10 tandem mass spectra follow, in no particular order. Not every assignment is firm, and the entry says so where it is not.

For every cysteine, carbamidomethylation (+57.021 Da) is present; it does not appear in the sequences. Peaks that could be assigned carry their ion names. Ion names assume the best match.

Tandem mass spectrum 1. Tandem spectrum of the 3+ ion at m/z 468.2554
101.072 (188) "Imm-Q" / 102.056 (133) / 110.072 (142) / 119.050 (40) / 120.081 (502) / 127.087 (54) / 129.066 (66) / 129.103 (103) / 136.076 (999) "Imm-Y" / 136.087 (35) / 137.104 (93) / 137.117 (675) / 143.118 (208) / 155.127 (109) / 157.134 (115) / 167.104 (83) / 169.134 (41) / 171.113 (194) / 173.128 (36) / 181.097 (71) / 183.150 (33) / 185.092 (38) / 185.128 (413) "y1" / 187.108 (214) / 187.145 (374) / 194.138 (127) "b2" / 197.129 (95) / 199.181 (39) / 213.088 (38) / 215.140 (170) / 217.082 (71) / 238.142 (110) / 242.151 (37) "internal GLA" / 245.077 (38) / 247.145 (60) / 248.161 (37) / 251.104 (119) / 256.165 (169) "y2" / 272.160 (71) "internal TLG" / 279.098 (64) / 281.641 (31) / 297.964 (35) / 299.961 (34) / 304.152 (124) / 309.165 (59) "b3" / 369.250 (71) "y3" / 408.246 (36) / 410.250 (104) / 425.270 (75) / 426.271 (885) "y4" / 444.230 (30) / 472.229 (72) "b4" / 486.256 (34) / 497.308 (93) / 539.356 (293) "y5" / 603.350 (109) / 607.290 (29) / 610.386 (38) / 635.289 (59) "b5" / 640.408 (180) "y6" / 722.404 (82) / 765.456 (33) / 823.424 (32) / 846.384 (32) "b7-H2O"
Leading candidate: GK[+8.0142]DYYQTLGLAR[+10.0083] [very high]
Mods: a heavy SILAC label on K2 and a heavy SILAC label on R12

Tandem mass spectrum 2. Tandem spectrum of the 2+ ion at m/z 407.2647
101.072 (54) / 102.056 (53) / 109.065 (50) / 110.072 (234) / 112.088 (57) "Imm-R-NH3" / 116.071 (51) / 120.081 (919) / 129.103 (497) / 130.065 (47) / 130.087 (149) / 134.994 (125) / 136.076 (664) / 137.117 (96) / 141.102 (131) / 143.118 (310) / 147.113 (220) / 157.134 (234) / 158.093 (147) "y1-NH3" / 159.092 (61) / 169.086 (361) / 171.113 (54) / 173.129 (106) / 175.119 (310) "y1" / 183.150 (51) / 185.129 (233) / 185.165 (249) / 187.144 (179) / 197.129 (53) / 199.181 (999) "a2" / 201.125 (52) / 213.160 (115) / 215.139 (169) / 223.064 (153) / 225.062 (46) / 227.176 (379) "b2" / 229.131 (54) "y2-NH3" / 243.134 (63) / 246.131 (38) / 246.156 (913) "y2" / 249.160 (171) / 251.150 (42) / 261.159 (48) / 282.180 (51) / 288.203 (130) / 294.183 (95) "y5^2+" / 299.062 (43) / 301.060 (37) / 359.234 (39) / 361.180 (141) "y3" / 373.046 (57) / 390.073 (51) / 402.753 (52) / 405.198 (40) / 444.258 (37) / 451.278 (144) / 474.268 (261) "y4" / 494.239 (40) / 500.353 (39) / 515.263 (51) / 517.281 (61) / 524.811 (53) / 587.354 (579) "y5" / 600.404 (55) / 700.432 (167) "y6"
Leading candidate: LLILDAR [high]
Mods: none

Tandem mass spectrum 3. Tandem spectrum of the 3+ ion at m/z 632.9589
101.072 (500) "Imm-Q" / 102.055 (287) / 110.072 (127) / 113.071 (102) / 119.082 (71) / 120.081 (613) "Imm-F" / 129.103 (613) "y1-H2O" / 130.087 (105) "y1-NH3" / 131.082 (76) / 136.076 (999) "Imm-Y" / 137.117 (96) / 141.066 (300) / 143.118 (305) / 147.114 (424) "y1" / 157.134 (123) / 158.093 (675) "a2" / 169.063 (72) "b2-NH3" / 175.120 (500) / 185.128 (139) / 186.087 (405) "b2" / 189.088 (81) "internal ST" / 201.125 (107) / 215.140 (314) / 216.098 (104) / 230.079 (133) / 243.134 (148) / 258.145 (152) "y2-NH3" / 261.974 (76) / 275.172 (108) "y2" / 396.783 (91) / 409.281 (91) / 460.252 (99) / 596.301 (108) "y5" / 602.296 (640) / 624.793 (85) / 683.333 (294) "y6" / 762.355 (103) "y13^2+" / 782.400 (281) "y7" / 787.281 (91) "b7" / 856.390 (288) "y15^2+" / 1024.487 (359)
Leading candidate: NASTFEDVTQVSSAYQK, carrying a sodium ion in place of a proton (+21.982 Da) at an undetermined site [high]

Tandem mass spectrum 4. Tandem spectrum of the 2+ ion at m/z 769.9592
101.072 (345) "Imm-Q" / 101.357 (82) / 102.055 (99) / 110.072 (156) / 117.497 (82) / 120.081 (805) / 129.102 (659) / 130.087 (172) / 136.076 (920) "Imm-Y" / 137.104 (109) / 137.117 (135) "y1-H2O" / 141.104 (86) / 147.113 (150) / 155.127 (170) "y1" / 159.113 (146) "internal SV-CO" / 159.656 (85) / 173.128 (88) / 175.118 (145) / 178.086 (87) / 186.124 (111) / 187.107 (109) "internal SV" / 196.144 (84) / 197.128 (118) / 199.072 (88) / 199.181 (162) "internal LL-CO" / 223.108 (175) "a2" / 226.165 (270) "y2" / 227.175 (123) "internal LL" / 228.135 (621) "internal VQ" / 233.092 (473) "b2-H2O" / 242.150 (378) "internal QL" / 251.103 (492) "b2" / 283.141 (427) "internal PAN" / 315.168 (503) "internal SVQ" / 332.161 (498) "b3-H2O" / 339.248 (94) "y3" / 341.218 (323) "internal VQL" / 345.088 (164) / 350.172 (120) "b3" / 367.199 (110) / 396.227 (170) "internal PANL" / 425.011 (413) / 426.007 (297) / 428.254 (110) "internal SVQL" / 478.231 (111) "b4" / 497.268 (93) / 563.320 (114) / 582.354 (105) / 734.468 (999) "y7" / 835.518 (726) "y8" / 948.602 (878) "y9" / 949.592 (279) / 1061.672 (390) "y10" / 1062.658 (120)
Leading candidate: YSVQLLTPANLLAK[+8.0142] [very high]
Mods: a heavy SILAC label on K14

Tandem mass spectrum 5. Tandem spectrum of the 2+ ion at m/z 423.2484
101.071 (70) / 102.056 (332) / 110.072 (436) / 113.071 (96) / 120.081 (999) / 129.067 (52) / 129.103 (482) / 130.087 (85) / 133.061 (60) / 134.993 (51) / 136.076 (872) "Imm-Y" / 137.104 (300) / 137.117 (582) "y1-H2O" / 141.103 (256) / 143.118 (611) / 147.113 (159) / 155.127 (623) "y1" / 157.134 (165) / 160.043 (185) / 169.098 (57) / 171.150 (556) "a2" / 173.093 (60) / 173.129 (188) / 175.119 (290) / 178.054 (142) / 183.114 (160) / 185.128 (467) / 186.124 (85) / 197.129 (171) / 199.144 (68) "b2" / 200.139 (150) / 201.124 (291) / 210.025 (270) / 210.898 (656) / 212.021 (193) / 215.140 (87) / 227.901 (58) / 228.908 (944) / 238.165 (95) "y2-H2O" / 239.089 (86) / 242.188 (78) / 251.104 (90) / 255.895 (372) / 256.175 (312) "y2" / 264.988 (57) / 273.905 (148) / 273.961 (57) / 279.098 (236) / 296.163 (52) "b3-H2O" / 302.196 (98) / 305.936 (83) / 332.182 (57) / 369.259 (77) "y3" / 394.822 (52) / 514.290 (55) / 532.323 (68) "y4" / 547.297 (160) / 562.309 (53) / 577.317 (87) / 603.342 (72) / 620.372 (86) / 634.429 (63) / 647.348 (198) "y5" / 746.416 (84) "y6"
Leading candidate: VVDYLTK[+8.0142] [high]
Mods: a heavy SILAC label on K7

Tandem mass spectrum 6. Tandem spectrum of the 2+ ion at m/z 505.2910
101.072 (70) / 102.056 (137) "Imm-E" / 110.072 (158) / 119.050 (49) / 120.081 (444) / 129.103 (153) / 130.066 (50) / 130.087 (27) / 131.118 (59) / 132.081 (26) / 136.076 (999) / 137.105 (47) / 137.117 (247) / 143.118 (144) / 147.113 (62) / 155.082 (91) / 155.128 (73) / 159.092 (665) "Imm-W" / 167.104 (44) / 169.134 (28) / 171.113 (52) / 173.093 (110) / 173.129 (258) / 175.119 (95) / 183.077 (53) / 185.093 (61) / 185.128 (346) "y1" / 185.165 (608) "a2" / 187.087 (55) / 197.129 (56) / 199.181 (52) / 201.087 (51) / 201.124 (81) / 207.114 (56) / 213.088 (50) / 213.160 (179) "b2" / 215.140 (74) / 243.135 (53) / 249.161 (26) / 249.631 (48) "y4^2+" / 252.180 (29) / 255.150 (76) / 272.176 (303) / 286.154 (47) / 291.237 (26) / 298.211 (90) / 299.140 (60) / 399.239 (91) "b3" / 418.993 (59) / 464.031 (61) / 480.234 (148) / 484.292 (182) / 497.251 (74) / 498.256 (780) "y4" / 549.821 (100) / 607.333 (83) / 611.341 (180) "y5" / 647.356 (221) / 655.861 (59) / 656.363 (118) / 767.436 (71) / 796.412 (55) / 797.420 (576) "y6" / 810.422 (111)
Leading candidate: LVWIPSER[+10.0083] [high]
Mods: a heavy SILAC label on R8

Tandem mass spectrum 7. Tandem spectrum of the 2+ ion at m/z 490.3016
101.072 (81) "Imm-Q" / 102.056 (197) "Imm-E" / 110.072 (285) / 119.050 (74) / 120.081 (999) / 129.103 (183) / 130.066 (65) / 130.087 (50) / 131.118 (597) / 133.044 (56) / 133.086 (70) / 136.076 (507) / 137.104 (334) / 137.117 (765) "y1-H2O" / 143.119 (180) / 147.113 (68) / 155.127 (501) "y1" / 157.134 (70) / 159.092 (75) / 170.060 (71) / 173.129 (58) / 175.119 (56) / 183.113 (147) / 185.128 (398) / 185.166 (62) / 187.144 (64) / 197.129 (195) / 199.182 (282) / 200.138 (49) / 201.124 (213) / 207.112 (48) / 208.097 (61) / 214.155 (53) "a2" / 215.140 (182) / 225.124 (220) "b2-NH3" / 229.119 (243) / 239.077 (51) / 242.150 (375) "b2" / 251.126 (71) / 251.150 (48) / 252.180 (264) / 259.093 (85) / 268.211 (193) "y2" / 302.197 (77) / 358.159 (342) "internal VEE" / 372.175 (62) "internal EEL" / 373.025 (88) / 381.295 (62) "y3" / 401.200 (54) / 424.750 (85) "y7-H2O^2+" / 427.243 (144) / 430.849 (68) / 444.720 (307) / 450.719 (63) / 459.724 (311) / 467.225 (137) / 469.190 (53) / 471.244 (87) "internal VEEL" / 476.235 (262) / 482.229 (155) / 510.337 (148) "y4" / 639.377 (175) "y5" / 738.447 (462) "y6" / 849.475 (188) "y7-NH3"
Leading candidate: LQVEELLK[+8.0142] [high]
Mods: a heavy SILAC label on K8

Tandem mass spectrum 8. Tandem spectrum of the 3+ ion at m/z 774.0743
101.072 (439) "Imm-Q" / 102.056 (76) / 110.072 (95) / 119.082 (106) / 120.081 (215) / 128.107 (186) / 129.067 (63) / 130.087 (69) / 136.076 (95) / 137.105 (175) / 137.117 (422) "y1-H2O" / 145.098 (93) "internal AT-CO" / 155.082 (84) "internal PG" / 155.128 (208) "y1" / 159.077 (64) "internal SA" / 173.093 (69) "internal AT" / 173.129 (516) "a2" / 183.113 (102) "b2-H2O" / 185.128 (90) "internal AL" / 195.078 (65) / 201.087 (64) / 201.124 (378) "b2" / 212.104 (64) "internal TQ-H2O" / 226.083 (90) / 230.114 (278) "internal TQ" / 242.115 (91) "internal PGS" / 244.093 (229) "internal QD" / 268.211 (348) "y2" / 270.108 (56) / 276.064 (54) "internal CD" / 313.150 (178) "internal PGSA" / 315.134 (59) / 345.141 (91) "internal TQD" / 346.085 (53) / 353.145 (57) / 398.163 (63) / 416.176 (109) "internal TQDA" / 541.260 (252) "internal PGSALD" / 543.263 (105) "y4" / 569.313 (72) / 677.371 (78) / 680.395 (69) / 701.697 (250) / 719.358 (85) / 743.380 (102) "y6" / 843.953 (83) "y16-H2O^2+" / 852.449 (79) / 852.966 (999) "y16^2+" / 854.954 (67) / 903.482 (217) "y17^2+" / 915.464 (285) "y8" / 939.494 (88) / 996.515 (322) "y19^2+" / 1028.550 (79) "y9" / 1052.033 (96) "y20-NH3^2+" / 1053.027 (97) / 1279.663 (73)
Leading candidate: VTQDATPGSALDK[+8.0142]ITASLCDLK[+8.0142] [high]
Mods: a heavy SILAC label on K13 and a heavy SILAC label on K22

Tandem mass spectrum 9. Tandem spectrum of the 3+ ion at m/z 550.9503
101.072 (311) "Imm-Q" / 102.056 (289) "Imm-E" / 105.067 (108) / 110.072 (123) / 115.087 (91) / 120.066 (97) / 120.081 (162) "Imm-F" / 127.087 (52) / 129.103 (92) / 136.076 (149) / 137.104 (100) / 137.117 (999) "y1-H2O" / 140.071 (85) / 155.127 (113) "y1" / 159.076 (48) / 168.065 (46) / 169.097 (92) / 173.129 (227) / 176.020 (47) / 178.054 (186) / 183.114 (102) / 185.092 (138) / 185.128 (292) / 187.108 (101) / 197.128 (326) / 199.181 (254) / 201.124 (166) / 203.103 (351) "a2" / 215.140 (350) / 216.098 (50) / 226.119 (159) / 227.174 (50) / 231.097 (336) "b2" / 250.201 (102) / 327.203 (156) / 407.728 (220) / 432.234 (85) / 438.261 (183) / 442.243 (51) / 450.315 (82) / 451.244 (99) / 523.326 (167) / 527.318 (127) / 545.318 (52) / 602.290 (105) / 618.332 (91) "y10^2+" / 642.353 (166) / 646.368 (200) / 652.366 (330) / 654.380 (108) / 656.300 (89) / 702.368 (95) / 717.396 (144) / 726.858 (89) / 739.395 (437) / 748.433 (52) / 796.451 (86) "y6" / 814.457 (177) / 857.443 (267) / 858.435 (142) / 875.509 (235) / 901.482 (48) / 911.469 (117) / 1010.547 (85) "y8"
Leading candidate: TEQGPQVDETQFK[+8.0142]K[+8.0142] [moderate]

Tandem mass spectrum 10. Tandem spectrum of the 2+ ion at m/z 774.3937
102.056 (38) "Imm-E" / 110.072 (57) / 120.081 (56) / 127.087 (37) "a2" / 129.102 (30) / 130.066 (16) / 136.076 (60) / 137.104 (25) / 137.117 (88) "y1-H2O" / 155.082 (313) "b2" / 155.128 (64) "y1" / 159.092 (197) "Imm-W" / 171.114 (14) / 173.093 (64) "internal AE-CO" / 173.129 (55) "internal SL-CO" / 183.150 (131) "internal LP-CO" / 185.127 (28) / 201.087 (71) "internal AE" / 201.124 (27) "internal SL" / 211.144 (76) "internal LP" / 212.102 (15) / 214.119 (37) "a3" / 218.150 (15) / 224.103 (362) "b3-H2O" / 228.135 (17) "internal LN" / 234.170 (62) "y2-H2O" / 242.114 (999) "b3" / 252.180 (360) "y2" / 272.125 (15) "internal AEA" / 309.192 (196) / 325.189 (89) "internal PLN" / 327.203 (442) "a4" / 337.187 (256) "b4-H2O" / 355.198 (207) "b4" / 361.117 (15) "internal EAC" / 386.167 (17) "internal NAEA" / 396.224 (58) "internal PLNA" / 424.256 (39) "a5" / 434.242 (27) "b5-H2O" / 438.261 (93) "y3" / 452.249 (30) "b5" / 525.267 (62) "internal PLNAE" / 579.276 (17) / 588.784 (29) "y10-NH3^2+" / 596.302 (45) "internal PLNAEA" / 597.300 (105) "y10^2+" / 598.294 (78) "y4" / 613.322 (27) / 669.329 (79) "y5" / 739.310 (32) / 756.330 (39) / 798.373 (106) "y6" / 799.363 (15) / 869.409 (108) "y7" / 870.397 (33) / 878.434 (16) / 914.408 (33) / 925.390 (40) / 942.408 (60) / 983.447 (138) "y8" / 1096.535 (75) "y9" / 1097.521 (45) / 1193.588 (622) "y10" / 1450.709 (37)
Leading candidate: PGSLPLNAEACWPK[+8.0142] [very high]
Mods: a heavy SILAC label on K14

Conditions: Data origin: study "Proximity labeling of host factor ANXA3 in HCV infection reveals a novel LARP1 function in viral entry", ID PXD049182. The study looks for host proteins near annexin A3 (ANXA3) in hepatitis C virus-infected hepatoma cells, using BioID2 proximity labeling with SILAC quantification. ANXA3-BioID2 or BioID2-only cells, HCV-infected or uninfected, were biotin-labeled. Sample conditions: organism: Homo sapiens; hepatitis C virus; strain: Huh7.5; material: cell lysate streptavidin pull-down; extract: biotinylated proteins, streptavidin enrichment, in-gel trypsin digest. Digest: trypsin. Instrument and fragmentation method: Q Exactive, HCD.